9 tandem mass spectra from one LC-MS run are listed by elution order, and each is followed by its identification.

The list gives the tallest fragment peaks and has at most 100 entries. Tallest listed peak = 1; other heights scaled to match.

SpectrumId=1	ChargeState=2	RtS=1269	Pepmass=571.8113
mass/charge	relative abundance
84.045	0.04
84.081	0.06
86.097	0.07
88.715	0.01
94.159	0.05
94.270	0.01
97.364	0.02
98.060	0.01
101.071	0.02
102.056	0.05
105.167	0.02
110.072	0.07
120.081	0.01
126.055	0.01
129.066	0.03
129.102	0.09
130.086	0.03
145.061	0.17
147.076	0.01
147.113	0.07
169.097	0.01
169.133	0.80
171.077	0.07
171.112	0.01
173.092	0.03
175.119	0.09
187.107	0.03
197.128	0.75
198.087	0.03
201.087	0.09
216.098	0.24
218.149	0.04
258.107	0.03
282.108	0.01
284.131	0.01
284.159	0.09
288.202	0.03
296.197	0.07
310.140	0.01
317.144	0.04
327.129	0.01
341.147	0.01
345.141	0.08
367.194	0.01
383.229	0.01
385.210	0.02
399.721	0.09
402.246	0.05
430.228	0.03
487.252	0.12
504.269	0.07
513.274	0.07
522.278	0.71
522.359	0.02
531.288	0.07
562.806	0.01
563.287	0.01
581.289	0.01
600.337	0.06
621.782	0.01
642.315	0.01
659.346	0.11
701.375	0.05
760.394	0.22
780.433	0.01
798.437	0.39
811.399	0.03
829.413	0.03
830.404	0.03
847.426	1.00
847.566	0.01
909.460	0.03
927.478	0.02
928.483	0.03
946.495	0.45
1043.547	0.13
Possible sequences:
  VPVSTQENLR | 0.99
Modified residues: none; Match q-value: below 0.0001; Protein's organism: Paracoccus denitrificans; Precursor neutral mass: 1141.608 Da
Annotated peaks: 84.045 = imm. E-H2O, 86.097 = imm. L/I, 101.071 = imm. Q, 102.056 = imm. E, 169.097 = VS-H2O internal, 169.133 = a2, 175.119 = y1, 187.107 = VS internal, 197.128 = b2, 258.107 = QE internal, 284.159 = PVS internal, 288.202 = y2, 296.197 = b3, 317.144 = STQ internal, 383.229 = b4, 385.210 = PVST internal, 402.246 = y3, 513.274 = y4-H2O, 522.278 = y9 2+, 531.288 = y4, 562.806 = parent-H2O 2+, 642.315 = y5-NH3, 659.346 = y5, 760.394 = y6, 829.413 = y7-H2O, 830.404 = y7-NH3, 847.426 = y7, 928.483 = y8-H2O, 946.495 = y8, 1043.547 = y9
Further peaks fit a co-eluting peptide: SGAEPTLGPDAK, charge 2, m/z 571.79; its peaks: 145.061 = b2, 147.113 = y1, 216.098 = b3, 218.149 = y2, 345.141 = b4, 430.228 = y4, 487.252 = y5, 600.337 = y6, 798.437 = y8, 927.478 = y9

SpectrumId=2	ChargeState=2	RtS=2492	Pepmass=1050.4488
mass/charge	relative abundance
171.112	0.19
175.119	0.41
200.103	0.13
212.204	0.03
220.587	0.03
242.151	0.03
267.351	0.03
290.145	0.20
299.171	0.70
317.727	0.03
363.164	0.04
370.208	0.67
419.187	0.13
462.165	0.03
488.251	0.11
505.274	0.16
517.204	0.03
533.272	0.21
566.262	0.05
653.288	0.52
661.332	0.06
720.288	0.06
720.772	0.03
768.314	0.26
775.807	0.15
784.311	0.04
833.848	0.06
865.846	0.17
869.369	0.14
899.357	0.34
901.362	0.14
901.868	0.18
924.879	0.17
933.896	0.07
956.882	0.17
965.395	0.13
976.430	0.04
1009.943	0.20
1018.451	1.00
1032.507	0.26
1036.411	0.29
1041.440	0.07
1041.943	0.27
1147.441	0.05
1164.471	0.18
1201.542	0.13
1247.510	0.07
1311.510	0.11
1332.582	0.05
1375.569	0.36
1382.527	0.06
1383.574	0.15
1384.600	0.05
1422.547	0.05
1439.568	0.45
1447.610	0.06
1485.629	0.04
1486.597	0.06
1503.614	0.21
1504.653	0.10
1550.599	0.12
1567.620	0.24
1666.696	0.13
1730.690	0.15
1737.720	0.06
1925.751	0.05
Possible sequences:
  GIQAYQGAM[+15.9949]QHMDSFEDR | 0.99
Modified residues: oxidation on M9; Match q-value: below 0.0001; Protein's organism: Paracoccus denitrificans; Precursor neutral mass: 2098.883 Da
Annotated peaks: 171.112 = b2, 175.119 = y1, 200.103 = QA internal, 242.151 = IQ internal, 290.145 = y2, 299.171 = b3, 363.164 = QAY internal, 370.208 = b4, 419.187 = y3, 505.274 = a5, 533.272 = b5, 566.262 = y4, 653.288 = y5, 661.332 = b6, 720.288 = y12 2+, 768.314 = y6, 775.807 = y13-NH3 2+, 784.311 = y13 2+, 833.848 = y14-CH4SO 2+, 865.846 = y14 2+, 869.369 = y15-CH4SO 2+, 899.357 = y7, 901.362 = y15 2+, 901.868 = y15 2+ isotope, 956.882 = y16-NH3 2+, 965.395 = y16 2+, 1018.451 = parent-CH4SO 2+, 1036.411 = y8, 1041.440 = parent-H2O 2+, 1041.943 = parent-NH3 2+, 1147.441 = y9-NH3, 1164.471 = y9, 1201.542 = b11, 1247.510 = y10-CH4SO, 1311.510 = y10, 1332.582 = b12, 1375.569 = y12-CH4SO, 1422.547 = y12-NH3, 1439.568 = y12, 1447.610 = b13, 1550.599 = y13-NH3, 1567.620 = y13, 1666.696 = y14-CH4SO, 1730.690 = y14, 1737.720 = y15-CH4SO

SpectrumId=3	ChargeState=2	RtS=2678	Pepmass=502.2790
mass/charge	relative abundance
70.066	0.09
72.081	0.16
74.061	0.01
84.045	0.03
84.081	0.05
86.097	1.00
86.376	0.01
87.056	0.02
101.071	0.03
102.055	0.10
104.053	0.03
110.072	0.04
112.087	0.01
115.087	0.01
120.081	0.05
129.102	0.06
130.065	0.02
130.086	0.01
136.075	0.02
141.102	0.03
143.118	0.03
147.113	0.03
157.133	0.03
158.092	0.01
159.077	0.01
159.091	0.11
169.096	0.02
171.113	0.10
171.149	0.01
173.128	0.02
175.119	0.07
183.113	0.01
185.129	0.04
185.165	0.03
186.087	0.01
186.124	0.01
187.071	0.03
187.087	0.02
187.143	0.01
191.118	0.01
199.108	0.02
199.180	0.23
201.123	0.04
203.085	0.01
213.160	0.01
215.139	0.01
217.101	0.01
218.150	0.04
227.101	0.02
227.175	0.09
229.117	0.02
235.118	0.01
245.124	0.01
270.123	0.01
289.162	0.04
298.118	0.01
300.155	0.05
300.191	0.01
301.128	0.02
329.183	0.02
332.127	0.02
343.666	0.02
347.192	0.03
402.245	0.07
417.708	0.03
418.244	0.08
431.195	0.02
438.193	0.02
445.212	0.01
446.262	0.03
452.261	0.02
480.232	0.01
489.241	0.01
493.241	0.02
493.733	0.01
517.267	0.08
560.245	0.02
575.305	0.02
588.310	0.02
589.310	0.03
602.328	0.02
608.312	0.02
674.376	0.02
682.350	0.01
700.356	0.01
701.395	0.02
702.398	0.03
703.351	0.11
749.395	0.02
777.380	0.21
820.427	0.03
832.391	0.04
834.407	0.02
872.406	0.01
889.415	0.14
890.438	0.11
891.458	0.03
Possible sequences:
  ILCVEVEAK | 0.90
Protein's organism: Paracoccus denitrificans; Precursor neutral mass: 1002.543 Da
Annotated peaks: 72.081 = imm. V, 84.045 = imm. E-H2O, 84.081 = imm. K-NH3, 86.097 = imm. L/I, 102.055 = imm. E, 129.102 = y1-H2O, 130.086 = y1-NH3, 147.113 = y1, 199.180 = a2, 201.123 = y2-NH3, 203.085 = CV internal, 217.101 = LC internal, 218.150 = y2, 227.175 = b2, 229.117 = VE internal, 329.183 = y3-H2O, 332.127 = CVE internal, 347.192 = y3, 431.195 = CVEV internal, 445.212 = LCVE internal, 446.262 = y4, 575.305 = y5, 674.376 = y6, 777.380 = y7
Further peaks fit a co-eluting peptide: LGEWDLNR, charge 2, m/z 501.75; its peaks: 171.113 = b2, 175.119 = y1, 289.162 = y2, 300.155 = b3, 402.245 = y3, 703.351 = y5, 832.391 = y6, 889.415 = y7

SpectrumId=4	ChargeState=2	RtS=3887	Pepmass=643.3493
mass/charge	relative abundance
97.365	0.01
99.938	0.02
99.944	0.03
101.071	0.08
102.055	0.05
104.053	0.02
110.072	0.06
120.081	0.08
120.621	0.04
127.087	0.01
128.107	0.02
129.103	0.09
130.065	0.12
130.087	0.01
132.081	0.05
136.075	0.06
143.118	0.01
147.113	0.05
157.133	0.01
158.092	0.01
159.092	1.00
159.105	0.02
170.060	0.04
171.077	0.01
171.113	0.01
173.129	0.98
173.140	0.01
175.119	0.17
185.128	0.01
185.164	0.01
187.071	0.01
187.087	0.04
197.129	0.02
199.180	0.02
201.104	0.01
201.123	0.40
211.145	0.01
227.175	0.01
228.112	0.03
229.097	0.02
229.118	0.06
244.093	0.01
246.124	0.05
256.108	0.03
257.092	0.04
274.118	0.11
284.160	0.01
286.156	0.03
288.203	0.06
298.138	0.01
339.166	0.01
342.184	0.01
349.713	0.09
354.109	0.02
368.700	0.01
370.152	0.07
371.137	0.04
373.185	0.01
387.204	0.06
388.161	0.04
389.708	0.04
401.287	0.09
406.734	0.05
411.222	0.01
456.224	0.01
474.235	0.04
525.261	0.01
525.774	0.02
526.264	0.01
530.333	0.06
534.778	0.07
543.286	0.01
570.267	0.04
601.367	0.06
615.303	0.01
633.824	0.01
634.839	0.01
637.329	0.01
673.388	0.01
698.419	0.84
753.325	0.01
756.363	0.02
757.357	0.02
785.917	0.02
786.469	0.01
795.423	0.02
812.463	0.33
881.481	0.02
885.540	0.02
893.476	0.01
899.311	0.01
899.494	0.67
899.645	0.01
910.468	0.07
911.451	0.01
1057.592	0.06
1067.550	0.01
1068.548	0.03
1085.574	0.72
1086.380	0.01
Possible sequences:
  TVWSNPAEIIR | 0.99
Modified residues: none; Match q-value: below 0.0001; Protein's organism: Paracoccus denitrificans; Precursor neutral mass: 1284.684 Da
Annotated peaks: 102.055 = imm. E, 158.092 = y1-NH3, 159.092 = imm. W, 173.129 = a2, 175.119 = y1, 199.180 = II-CO internal, 201.123 = b2, 227.175 = II internal, 246.124 = WS-CO internal, 256.108 = WS-H2O internal, 274.118 = WS internal, 286.156 = VW internal, 288.203 = y2, 298.138 = PAE internal, 349.713 = y6 2+, 370.152 = WSN-H2O internal, 373.185 = VWS internal, 387.204 = b3, 388.161 = WSN internal, 401.287 = y3, 406.734 = y7 2+, 411.222 = PAEI internal, 456.224 = b4-H2O, 474.235 = b4, 530.333 = y4, 534.778 = y9-NH3 2+, 543.286 = y9 2+, 570.267 = b5-H2O, 601.367 = y5, 634.839 = parent-NH3 2+, 698.419 = y6, 756.363 = b7, 812.463 = y7, 881.481 = y8-H2O, 899.494 = y8, 1068.548 = y9-NH3, 1085.574 = y9

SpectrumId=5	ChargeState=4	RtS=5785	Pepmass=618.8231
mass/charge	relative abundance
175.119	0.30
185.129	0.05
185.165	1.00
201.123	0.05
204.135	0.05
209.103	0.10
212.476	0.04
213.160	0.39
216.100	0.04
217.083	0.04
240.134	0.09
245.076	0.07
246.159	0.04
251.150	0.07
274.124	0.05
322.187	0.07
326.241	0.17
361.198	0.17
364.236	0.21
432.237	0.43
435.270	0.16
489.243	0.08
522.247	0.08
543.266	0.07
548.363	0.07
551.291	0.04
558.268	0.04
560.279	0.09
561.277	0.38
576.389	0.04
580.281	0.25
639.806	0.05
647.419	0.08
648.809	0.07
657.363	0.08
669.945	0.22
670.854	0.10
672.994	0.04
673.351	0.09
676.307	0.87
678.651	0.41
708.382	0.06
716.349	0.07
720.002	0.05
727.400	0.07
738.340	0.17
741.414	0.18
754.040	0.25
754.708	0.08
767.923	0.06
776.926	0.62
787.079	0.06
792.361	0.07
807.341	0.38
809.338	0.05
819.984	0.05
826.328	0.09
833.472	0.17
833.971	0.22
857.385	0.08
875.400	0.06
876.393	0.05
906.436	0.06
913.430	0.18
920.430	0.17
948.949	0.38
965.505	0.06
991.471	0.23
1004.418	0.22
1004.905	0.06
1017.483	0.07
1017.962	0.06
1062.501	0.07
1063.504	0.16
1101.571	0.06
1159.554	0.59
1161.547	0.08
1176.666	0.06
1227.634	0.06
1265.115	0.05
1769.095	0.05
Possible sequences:
  LVLLHALETADHPAALMDEAWR | 0.99
Modified residues: none; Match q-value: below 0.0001; Protein's organism: Paracoccus denitrificans; Precursor neutral mass: 2471.263 Da
Annotated peaks: 175.119 = y1, 185.129 = AL internal, 185.165 = a2, 209.103 = HA internal, 213.160 = b2, 217.083 = DE-CO internal, 240.134 = PAA internal, 245.076 = DE internal, 251.150 = LH internal, 322.187 = LHA internal, 326.241 = b3, 361.198 = y2, 364.236 = LLH internal, 432.237 = y3, 435.270 = LLHA internal, 543.266 = y4-H2O, 561.277 = y4, 576.389 = b5, 580.281 = y10 2+, 639.806 = y11-H2O 2+, 647.419 = b6, 648.809 = y11 2+, 657.363 = b12 2+, 676.307 = y5, 678.651 = y18 3+, 716.349 = y19 3+, 741.414 = b14 2+, 754.040 = y20 3+, 767.923 = b15-H2O 2+, 776.926 = b15 2+, 787.079 = y21 3+, 792.361 = y14 2+, 807.341 = y6, 833.472 = b16 2+, 833.971 = b16 2+ isotope, 913.430 = y16 2+, 920.430 = y7, 948.949 = y17 2+, 991.471 = y8, 1017.483 = y18 2+, 1062.501 = y9, 1159.554 = y10, 1176.666 = b11

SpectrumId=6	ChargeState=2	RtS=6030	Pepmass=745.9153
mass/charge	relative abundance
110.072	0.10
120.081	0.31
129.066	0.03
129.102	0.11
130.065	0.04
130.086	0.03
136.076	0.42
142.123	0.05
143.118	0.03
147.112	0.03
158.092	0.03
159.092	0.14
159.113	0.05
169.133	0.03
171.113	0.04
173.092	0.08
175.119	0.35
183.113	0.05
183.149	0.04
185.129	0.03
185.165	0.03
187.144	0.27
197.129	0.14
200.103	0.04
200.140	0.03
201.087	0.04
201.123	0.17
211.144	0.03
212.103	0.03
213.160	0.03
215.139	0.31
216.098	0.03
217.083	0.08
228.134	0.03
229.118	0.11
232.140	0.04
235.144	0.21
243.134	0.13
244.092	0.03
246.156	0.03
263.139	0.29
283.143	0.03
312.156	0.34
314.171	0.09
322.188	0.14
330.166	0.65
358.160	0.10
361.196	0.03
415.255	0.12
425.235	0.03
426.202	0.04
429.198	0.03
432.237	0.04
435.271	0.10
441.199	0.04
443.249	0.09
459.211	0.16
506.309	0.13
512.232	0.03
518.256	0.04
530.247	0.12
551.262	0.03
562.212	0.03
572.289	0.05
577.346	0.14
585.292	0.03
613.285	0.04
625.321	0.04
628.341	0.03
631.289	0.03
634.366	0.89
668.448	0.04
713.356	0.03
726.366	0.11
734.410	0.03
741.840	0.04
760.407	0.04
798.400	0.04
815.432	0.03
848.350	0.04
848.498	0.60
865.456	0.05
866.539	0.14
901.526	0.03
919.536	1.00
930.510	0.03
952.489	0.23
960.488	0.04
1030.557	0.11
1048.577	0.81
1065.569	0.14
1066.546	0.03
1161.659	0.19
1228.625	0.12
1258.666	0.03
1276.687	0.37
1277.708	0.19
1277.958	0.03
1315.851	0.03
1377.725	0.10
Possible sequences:
  ITDLEATLGAALFR | 0.99
Modified residues: none; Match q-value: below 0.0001; Protein's organism: Paracoccus denitrificans; Precursor neutral mass: 1489.816 Da
Annotated peaks: 120.081 = imm. F, 129.066 = GA internal, 143.118 = LG-CO internal, 158.092 = y1-NH3, 171.113 = LG internal, 173.092 = AT internal, 175.119 = y1, 185.129 = AL internal, 187.144 = a2, 197.129 = b2-H2O, 200.103 = GAA internal, 201.087 = EA internal, 201.123 = DL-CO internal, 215.139 = b2, 217.083 = TD internal, 229.118 = DL internal, 243.134 = LE internal, 312.156 = b3-H2O, 314.171 = LEA internal, 322.188 = y2, 330.166 = b3, 358.160 = DLE internal, 415.255 = a4, 425.235 = b4-H2O, 429.198 = DLEA internal, 435.271 = y3, 443.249 = b4, 459.211 = TDLE internal, 506.309 = y4, 572.289 = b5, 577.346 = y5, 625.321 = b6-H2O, 634.366 = y6, 726.366 = b7-H2O, 848.498 = y8, 901.526 = y9-H2O, 919.536 = y9, 1030.557 = y10-H2O, 1048.577 = y10, 1161.659 = y11, 1258.666 = y12-H2O, 1276.687 = y12, 1377.725 = y13

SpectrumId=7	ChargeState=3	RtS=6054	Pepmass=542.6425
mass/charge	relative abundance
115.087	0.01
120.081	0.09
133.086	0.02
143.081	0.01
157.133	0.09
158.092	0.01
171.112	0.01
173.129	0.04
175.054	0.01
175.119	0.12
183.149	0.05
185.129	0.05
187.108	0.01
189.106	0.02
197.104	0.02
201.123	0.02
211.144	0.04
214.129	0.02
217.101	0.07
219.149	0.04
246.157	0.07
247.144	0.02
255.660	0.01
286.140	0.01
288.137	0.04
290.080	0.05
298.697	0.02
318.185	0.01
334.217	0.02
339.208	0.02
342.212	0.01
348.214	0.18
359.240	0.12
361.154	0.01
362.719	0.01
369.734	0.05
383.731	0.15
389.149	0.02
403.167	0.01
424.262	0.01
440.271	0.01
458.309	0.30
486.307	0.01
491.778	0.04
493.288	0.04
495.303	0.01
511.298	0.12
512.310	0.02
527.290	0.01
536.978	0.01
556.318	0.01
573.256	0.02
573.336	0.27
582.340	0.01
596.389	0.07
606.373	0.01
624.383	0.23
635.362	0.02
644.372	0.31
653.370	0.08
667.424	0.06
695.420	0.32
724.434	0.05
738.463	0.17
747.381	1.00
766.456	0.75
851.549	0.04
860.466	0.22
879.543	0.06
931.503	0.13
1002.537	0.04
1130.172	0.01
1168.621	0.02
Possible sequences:
  GRPISIAAICADVLAR | 0.90
Protein's organism: Paracoccus denitrificans; Precursor neutral mass: 1624.906 Da
Annotated peaks: 115.087 = AA-CO internal, 143.081 = AA internal, 157.133 = IA-CO internal, 158.092 = y1-NH3, 173.129 = IS-CO internal, 175.054 = CA internal, 175.119 = y1, 183.149 = PI-CO internal, 185.129 = IA internal, 189.106 = IC-CO internal, 197.104 = b2-NH3, 201.123 = IS internal, 211.144 = PI internal, 214.129 = b2, 217.101 = IC internal, 246.157 = y2, 286.140 = ADV internal, 288.137 = AIC internal, 290.080 = CAD internal, 339.208 = b7-H2O 2+, 342.212 = y3-NH3, 348.214 = b7 2+, 359.240 = y3, 383.731 = b8 2+, 389.149 = CADV internal, 403.167 = ICAD internal, 424.262 = b4, 440.271 = b9 2+, 458.309 = y4, 491.778 = b10 2+, 493.288 = b5-H2O, 511.298 = b5, 573.336 = y5, 596.389 = a6, 606.373 = b6-H2O, 624.383 = b6, 644.372 = y6, 667.424 = a7, 695.420 = b7, 738.463 = a8, 747.381 = y7, 766.456 = b8, 851.549 = a9, 860.466 = y8, 879.543 = b9, 931.503 = y9, 1002.537 = y10, 1168.621 = b12

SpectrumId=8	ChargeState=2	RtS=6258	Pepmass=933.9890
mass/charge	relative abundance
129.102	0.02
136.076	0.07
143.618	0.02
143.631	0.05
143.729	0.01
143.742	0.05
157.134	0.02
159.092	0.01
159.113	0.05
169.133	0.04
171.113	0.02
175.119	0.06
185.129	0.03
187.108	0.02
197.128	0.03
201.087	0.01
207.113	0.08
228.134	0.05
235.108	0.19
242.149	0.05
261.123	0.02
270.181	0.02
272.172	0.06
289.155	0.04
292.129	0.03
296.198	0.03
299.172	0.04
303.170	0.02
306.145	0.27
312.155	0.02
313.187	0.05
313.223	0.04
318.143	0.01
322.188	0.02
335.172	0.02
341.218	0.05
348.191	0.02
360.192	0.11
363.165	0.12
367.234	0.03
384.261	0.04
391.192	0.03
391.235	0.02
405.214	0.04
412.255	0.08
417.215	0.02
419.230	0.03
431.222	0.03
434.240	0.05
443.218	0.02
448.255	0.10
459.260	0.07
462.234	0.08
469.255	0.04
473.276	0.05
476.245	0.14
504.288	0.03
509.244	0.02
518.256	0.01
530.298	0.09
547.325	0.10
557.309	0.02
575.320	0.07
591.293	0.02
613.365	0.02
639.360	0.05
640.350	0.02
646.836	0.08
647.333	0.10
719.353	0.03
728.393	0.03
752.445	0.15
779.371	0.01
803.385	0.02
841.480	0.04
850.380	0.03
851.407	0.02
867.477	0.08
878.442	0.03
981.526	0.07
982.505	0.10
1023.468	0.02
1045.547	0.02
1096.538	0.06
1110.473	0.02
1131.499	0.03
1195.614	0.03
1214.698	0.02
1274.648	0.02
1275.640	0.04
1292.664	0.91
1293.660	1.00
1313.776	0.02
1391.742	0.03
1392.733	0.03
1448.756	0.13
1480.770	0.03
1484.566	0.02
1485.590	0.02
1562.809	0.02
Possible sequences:
  AYALGVPVDNDIGLFFR | 0.99
Modified residues: none; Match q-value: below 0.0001; Protein's organism: Paracoccus denitrificans; Precursor neutral mass: 1865.963 Da
Annotated peaks: 136.076 = imm. Y, 157.134 = AL-CO internal, 169.133 = VP-CO internal, 171.113 = LG internal, 175.119 = y1, 185.129 = AL internal, 197.128 = VP internal, 207.113 = a2, 235.108 = b2, 242.149 = ALG internal, 270.181 = LGV internal, 296.198 = VPV internal, 306.145 = b3, 312.155 = PVD internal, 322.188 = y2, 341.218 = ALGV internal, 348.191 = YAL internal, 367.234 = LGVP internal, 391.235 = a4, 405.214 = YALG internal, 419.230 = b4, 448.255 = a5, 469.255 = y3, 476.245 = b5, 547.325 = a6, 557.309 = b6-H2O, 575.320 = b6, 639.360 = y5, 646.836 = y11 2+, 647.333 = y11 2+ isotope, 752.445 = y6, 867.477 = y7, 981.526 = y8, 982.505 = b10-H2O, 1096.538 = y9, 1195.614 = y10, 1274.648 = y11-H2O, 1275.640 = y11-NH3, 1292.664 = y11, 1293.660 = y11 isotope, 1391.742 = y12, 1392.733 = y12 isotope, 1448.756 = y13

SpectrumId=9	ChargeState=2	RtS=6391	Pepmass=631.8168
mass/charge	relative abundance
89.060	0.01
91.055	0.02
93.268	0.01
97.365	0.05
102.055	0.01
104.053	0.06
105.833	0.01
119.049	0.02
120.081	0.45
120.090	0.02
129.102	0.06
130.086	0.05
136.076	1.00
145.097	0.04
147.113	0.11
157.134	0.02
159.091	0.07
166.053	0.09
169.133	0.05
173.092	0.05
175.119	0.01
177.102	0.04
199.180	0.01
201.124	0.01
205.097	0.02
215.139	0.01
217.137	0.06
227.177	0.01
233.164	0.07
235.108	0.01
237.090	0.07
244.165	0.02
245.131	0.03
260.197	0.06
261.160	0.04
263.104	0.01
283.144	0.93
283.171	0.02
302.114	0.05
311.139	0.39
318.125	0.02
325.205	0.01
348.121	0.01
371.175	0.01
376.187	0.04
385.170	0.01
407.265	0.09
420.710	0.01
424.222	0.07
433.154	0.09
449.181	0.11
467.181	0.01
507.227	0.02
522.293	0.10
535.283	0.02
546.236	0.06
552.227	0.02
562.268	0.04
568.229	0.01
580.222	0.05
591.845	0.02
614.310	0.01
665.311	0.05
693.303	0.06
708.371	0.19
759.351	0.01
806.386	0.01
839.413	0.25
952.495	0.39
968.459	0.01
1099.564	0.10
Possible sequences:
  YFLMWDFIK | 0.99
Modified residues: none; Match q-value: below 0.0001; Protein's organism: Paracoccus denitrificans; Precursor neutral mass: 1261.619 Da
Annotated peaks: 104.053 = imm. M, 120.081 = imm. F, 129.102 = y1-H2O, 130.086 = y1-NH3, 136.076 = imm. Y, 147.113 = y1, 159.091 = imm. W, 217.137 = LM-CO internal, 233.164 = FL-CO internal, 235.108 = DF-CO internal, 245.131 = LM internal, 260.197 = y2, 261.160 = FL internal, 263.104 = DF internal, 283.144 = a2, 302.114 = WD internal, 311.139 = b2, 318.125 = MW internal, 376.187 = DFI internal, 407.265 = y3, 424.222 = b3, 433.154 = MWD internal, 449.181 = WDF internal, 522.293 = y4, 546.236 = LMWD internal, 562.268 = WDFI internal, 580.222 = MWDF internal, 708.371 = y5, 839.413 = y6, 952.495 = y7, 1099.564 = y8

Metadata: The sample was sourced from Paracoccus denitrificans SD1. Recorded for this sample: material: cells. The sample was digested using trypsin. Fragment spectra were generated by HCD and measured on Orbitrap Exploris 480.